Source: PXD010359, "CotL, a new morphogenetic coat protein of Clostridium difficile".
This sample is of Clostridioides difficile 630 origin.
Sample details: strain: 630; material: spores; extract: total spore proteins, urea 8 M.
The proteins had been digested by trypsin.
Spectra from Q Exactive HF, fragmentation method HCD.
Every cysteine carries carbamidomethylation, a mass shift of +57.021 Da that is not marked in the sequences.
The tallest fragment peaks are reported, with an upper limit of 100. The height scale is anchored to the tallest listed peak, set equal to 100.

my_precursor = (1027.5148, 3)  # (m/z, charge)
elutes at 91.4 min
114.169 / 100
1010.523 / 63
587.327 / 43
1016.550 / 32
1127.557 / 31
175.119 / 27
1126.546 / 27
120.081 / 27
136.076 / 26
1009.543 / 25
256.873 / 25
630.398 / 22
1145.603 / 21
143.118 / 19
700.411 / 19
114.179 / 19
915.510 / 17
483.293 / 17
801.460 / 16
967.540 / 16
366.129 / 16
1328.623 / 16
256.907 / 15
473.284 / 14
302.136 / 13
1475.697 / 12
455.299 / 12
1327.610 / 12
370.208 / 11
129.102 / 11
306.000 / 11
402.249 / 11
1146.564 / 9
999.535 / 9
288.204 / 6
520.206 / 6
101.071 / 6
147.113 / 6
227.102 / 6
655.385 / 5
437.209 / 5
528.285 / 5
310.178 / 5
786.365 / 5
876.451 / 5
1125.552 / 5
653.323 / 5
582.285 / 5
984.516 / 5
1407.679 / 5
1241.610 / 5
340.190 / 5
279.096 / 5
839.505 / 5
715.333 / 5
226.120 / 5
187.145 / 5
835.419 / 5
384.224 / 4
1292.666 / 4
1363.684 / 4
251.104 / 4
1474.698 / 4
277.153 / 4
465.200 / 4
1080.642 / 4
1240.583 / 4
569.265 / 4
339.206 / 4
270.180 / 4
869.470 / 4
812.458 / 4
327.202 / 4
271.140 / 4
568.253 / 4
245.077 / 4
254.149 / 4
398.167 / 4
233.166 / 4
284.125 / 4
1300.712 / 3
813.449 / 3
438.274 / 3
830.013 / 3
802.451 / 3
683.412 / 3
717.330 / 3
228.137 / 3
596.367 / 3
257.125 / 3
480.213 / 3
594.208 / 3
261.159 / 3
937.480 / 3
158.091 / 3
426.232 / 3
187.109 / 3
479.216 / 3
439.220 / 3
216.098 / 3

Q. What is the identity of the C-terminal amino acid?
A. R, arginine.

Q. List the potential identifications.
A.
1. LGGVGVISGVQIGYDEEDFETNTINANLR [0.99]

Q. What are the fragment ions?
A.
* 587.327 = y5
* 1016.550 = y9
* 175.119 = y1
* 120.081 = imm(F)
* 136.076 = imm(Y)
* 1145.603 = y10
* 143.118 = a2
* 700.411 = y6
* 915.510 = y8
* 483.293 = b6
* 801.460 = y7
* 473.284 = y4
* 1475.697 = y28-NH3 2+
* 455.299 = a6
* 402.249 = y3
* 999.535 = y9-NH3
* 288.204 = y2
* 101.071 = imm(Q)
* 1407.679 = y12
* 839.505 = b10
* 384.224 = b5
* 1292.666 = y11
* 1080.642 = b12
* 270.180 = internal GVI
* 327.202 = b4
* 271.140 = internal GGVG
* 1300.712 = b14
* 683.412 = b8
* 228.137 = b3
* 596.367 = b7
* 158.091 = y1-NH3
Further peaks fit a co-eluting peptide: VSDYLFSNPELAFEEYK [z=2] - y1 147.113, b2 187.109, b3 302.136, y2 310.178, y3 439.220, b4 465.200, y5 715.333, y6 786.365, y9 1125.552